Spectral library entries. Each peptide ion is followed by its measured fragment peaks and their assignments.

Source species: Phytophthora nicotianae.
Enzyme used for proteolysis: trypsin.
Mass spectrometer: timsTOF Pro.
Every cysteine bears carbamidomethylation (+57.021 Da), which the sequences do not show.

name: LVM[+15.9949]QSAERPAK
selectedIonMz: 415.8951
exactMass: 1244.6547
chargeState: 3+
ions:
  276.104: 6  # internal M[+15.9949]Q
  323.846: 4
  358.243: 8
  372.861: 4
  376.199: 4
  378.191: 11
  398.157: 6
  435.243: 11
  442.288: 8
  453.213: 4
  466.229: 4
  467.743: 6
  468.239: 11
  476.754: 6
  485.257: 18
  485.767: 24
  494.241: 5
  508.251: 10  # y9-H2O++
  508.749: 12  # y9-NH3++
  518.265: 15
  581.267: 36
  583.343: 4
  600.351: 22  # y5
  604.332: 5
  630.335: 16
  635.347: 4
  654.414: 4
  671.390: 13  # y6
  682.337: 4
  694.359: 4
  695.212: 4
  696.355: 5
  712.384: 5
  723.356: 5
  729.258: 5
  730.236: 6
  740.407: 7  # y7-H2O
  742.393: 5
  758.421: 67  # y7
  767.362: 3
  777.404: 4
  805.375: 4
  829.290: 7
  851.442: 5
  852.403: 5
  868.469: 20  # y8-H2O
  869.435: 4
  880.474: 4
  886.477: 34  # y8
  888.563: 10
  896.477: 4
  907.414: 11
  924.448: 5
  950.474: 6
  981.388: 6
  998.482: 28
  1017.478: 6
  1033.527: 100  # y9
  1068.588: 45  # y10-CH4SO
  1115.565: 8  # y10-NH3
  1132.583: 67  # y10
  1245.681: 21
  1578.360: 8
  1739.868: 4
Confidence: very high, 99%